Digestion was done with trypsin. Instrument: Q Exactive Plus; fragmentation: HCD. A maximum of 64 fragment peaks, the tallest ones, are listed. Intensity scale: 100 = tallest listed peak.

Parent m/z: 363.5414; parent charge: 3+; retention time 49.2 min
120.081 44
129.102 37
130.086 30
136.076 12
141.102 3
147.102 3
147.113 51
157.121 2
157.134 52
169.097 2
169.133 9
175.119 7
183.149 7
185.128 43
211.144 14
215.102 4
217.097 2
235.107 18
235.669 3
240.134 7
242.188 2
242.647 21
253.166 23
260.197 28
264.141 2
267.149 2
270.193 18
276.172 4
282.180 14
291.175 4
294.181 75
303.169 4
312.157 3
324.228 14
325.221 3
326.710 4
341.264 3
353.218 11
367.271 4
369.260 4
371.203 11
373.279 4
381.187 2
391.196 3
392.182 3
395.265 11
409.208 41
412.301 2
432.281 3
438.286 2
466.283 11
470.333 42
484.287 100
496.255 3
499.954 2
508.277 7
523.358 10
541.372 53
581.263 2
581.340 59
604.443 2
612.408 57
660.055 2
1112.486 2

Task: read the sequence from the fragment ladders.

With m/z 363.5414 and charge 3+, the precursor has a neutral mass of 1087.602 Da.

The y-ion series, read from the C-terminus, with a start of 19.018 (water plus a proton):
y1 147.113: +128.095 = K
y2 294.181: +147.068 = F
y3 409.208: +115.027 = a gap consistent with D
y4 508.277: +99.069 = V
MH+ minus the last y ion: 580.33 = a stretch of undetermined residues

b series, reading in from the N-terminus, initial value a proton (1.007):
b2 270.193: +269.186 = a gap (could be L/I + R, in either order)
b3 369.260: +99.067 = V
b4 484.287: +115.027 = D
b5 581.340: +97.053 = P

Combined: <269.186>VDPV<115.027>FK. These steps give only the mass of each gap.

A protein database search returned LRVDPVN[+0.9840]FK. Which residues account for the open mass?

LR weighs 269.185, for the gap of 269.186.
N[+0.9840] weighs 115.027, for the gap of 115.027.
Whole peptide: calculated 1087.603 Da, measured 1087.602.

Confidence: high
Matched peaks: imm. F 120.081, y1-H2O 129.102, y1-NH3 130.086, y1 147.113, int VD 215.102, b4++ 242.647, b2-NH3 253.166, b2 270.193, y2-H2O 276.172, b5++ 291.175, y2 294.181, y5++ 303.169, int VDP 312.157, a3 341.264, b3 369.260, int RVD 371.203, y3-H2O 391.196, y3-NH3 392.182, y3 409.208, b4 484.287, y4 508.277, b5 581.340